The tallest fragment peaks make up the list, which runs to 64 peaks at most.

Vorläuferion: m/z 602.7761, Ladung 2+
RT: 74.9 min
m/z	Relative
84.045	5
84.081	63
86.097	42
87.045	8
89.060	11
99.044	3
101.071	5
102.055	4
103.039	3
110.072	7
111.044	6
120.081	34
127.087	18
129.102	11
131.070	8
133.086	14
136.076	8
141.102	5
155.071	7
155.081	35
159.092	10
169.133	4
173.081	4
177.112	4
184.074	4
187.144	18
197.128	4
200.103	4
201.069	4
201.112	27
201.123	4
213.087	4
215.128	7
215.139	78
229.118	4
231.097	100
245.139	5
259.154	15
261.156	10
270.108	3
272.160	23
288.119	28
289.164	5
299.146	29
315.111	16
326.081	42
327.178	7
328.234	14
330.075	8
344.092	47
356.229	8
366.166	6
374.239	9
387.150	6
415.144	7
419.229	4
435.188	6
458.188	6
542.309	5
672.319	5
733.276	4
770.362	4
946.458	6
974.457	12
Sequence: K(gg)IWC(nem)FGPD
Estimated probability: 0.99
Modified residues: a diglycine remnant of ubiquitin on K1 and N-ethylmaleimide on C4; Theoretical neutral mass: 1203.5383 Da; Share of listed intensity explained: 30%; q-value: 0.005; Specificity: one end was not made by the enzyme
Fragment ions: 86.097 is Imm-L/I; 120.081 is Imm-F; 159.092 is Imm-W; 213.087 is y2-H2O; 231.097 is y2; 270.108 is y3-H2O; 288.119 is y3; 328.234 is a2; 356.229 is b2; 435.188 is y4; 542.309 is b3; 770.362 is b4; 946.458 is a6; 974.457 is b6

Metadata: Peptides were generated by digestion with trypsin. The spectra come from Q Exactive HF, and fragmentation was by HCD.